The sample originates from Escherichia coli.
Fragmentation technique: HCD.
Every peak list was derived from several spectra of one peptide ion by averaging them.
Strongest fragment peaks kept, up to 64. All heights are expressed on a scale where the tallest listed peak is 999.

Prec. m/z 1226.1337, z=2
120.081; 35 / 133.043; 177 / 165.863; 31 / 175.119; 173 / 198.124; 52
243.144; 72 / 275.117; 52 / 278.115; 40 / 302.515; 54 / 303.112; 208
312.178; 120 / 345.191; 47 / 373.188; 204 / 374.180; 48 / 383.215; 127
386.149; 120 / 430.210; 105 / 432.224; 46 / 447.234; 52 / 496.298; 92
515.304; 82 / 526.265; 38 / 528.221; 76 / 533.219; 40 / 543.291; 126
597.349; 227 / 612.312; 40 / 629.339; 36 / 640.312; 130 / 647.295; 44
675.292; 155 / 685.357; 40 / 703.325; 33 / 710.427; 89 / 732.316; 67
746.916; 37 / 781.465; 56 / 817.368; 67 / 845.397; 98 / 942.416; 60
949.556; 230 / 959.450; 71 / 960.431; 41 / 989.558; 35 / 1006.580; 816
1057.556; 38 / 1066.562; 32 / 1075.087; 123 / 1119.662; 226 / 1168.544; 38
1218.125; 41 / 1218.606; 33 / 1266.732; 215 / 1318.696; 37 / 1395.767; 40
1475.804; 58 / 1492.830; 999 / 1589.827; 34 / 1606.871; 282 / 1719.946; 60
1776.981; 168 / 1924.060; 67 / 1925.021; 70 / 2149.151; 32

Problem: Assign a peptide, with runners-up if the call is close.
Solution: AAC[Carbamidomethyl]PQFGLNPEFIGPAAITLAHR
Probability: 0.99

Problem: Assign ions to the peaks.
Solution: 175.119 y1+ | 312.178 y2+ | 383.215 y3+ | 496.298 y4+ | 597.349 y5+ | 710.427 y6+ | 781.465 y7+ | 949.556 y9+ | 1006.580 y10+ | 1119.662 y11+ | 1266.732 y12+ | 1395.767 y13+ | 1492.830 y14+ | 746.916 y14++ | 1606.871 y15+ | 1719.946 y16+ | 1776.981 y17+ | 1924.060 y18+ | 2149.151 y20+ | 1075.087 y20++ | 303.112 b3+ | 528.221 b5+ | 675.292 b6+ | 732.316 b7+ | 845.397 b8+ | 959.450 b9+ | 989.558 y10-NH3+ | 1475.804 y14-NH3+ | 1589.827 y15-NH3+ | 1066.562 y20-NH3++ | 942.416 b9-NH3+ | 275.117 a3+ | 647.295 a6+ | 373.188 internal-PQF | 386.149 internal-C[Carbamidomethyl]PQ | 430.210 internal-PQFG | 432.224 internal-FGLN | 533.219 internal-C[Carbamidomethyl]PQF | 543.291 internal-PQFGL | 120.081 Imm-F | 133.043 Imm-C(cam)

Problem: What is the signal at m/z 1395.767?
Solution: m/z 1395.767 is y13+: the last 13 residues (EFIGPAAITLAHR), charge 1+.

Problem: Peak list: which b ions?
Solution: b3, b5, b6, b7, b8 and b9.

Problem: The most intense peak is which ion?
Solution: m/z 1492.830 corresponds to y14+, i.e. the last 14 residues (PEFIGPAAITLAHR), charge 1+.